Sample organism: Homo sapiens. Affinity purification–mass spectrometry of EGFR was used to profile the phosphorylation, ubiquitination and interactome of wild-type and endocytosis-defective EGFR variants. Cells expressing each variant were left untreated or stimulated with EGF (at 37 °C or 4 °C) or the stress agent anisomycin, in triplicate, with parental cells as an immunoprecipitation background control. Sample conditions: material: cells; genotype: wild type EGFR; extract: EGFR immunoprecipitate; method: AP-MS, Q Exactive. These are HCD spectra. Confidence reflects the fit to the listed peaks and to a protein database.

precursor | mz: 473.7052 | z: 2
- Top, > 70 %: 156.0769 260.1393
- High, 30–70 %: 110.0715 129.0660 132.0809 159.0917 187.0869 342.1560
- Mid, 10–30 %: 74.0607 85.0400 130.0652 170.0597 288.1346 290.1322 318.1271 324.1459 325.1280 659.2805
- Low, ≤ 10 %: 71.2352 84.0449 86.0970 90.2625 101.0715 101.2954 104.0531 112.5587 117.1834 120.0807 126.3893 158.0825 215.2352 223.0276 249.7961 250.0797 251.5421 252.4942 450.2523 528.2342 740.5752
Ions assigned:
mz,ion
156.0769,y(1)
342.1560,y(2)
528.2342,y(3)
659.2805,y(4)
288.1346,b(2)
324.1459,y(2)-H2O
74.0607,a(1)
260.1393,a(2)
290.1322,internal WM-CO
318.1271,internal WM
104.0531,Imm-M
110.0715,Imm-H
159.0917,Imm-W
Possible peptides: {"TWMWWH": "90%"}
PTMs: none
Chemical formula: C48H55N11O8S
Calculated monoisotopic mass: 945.3956 Da
Precursor mass error: +0.3 ppm
Matched intensity: 63%
Protein: Protein arginine N-methyltransferase 5 (PRMT5, O14744)
Organism: Homo sapiens
Measured neutral mass: 945.396 Da
Residues the ladder does not order: T1-W2